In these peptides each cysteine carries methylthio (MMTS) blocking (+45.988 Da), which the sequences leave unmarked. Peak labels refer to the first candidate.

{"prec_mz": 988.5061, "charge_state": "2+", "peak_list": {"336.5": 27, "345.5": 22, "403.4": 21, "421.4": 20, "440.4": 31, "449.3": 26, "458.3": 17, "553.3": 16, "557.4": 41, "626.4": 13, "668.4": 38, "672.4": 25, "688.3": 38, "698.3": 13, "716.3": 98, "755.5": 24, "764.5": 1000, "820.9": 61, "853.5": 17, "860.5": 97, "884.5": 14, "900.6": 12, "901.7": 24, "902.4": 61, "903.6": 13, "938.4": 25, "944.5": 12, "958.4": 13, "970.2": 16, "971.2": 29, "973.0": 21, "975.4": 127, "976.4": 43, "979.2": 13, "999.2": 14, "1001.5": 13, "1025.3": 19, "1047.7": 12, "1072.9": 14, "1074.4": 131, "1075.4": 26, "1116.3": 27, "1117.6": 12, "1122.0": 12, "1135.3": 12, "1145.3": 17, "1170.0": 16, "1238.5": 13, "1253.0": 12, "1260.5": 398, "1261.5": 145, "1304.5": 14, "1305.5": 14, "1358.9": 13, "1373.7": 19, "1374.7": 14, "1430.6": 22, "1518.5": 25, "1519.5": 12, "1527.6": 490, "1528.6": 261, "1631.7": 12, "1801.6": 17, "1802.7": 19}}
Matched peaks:
- 440.4: y4-H2O+
- 449.3: b4+
- 557.4: y5+
- 672.4: y6+
- 688.3: a7+
- 716.3: b7+
- 755.5: y14-H2O++
- 764.5: y14++
- 820.9: y15++
- 860.5: y8+
- 902.4: b8+
- 903.6: b8+ isotope
- 975.4: y9+
- 976.4: y9+ isotope
- 1074.4: y10+
- 1075.4: y10+ isotope
- 1116.3: b10+
- 1260.5: y11+
- 1261.5: y11+ isotope
- 1430.6: y13+
- 1518.5: b14+
- 1519.5: b14+ isotope
- 1527.6: y14+
- 1528.6: y14+ isotope
Peptide call: GDYIPGIWVDGMDVLAVR - high, 99%
Matched intensity: 83%; Bond coverage: 10 of 17; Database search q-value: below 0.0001; From protein: Pyruvate dehydrogenase E1 component subunit alpha (BEMITA_LOCUS6474, A0A9P0F3K3); Protein positions: 251-268; Taxon: Bemisia tabaci

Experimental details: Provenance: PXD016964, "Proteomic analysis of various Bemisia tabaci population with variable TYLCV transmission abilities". The origin of the sample is Bemisia tabaci. Adults ground in liquid nitrogen, TCA-acetone precipitation, urea solubilisation, DTT reduction, MMTS blocking, trypsin digestion, SPE desalting; nanoLC C18 on LTQ Orbitrap Velos, top-10 DDA, triplicate injections with blanks. Conditions of this sample: material: whole adult insects; medium: cotton seedlings. Proteolysis: trypsin. Analysis was carried out on LTQ Orbitrap Velos. Fragment tolerance: 0.5 m/z.